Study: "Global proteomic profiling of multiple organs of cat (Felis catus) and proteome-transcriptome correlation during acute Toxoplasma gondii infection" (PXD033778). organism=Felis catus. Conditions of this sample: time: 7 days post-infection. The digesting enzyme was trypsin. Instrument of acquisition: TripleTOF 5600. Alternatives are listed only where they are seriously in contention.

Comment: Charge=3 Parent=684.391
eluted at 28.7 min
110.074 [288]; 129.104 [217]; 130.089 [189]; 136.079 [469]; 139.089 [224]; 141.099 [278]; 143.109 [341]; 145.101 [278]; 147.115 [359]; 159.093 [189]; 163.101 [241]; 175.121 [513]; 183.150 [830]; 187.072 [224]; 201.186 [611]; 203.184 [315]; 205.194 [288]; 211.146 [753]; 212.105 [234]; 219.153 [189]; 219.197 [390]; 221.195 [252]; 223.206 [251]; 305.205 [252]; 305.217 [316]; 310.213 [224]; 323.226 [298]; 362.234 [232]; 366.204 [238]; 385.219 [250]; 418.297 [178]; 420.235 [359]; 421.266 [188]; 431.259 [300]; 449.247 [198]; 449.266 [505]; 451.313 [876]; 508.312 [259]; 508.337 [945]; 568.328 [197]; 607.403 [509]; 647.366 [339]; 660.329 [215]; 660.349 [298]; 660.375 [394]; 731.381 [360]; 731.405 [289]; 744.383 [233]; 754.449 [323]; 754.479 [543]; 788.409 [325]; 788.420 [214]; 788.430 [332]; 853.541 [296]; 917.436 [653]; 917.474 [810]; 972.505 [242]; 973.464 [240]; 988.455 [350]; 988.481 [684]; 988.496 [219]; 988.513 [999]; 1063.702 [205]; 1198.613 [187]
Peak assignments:
  451.313 y1 +K[iTRAQ8plex]
  508.337 y2 +G
  607.403 y3 +V
  754.479 y4 +F
  853.541 y5 +V
  1063.702 y7 +PL
  362.234 b1 +[iTRAQ8plex]-G
  449.266 b2 +S
  660.375 b4 +PN
  731.405 b5 +A
  788.420 b6 +G
  917.474 b7 +E
  988.496 b8 +A
  431.259 b2-H2O
  421.266 a2
  310.213 int PLV
Best hit: [iTRAQ8plex]-GSPNAGEAPLVFVGK[iTRAQ8plex] (near certain)
Modified residues: an iTRAQ 8-plex tag on the N-terminus and an iTRAQ 8-plex tag on K15
Chemical formula: C79[13C]14H151N23[15N]2O26
Protein: Cytosol aminopeptidase (LAP3, A0ABI7ZES9)
Residues: 286-300
Taxon: Felis catus
Order taken from the database: P3-N4, P9-L10